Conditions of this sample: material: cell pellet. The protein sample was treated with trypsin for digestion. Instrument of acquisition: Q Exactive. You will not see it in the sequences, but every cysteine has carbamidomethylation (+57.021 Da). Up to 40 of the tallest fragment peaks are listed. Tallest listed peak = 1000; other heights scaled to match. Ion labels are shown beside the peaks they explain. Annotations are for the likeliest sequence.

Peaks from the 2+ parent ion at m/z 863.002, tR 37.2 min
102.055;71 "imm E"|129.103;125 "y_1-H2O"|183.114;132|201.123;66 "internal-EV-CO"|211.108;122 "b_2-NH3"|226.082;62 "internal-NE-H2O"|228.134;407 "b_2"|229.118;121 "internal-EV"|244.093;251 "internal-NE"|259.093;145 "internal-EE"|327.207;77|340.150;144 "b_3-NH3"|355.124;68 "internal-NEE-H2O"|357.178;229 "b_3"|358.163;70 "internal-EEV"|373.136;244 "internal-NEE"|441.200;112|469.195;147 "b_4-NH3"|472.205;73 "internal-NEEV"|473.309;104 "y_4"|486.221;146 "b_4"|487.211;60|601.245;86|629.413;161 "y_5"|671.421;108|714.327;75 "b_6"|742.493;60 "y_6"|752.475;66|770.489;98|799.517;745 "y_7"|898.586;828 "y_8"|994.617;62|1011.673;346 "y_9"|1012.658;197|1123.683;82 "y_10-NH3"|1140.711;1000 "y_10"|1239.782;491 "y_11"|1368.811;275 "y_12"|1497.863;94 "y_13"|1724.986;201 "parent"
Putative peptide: LNEEVEIVGIRPTKK - 0.99
Chemical formula: C76H133N21O24
Calculated mass: 1723.9832 Da
Share of listed intensity explained: 87%
Protein match: Elongation factor Tu (tufA, A0A0B7GXP9)
Neutral mass: 1723.989 Da
Residues the ladder does not order: L1-N2, P12-K15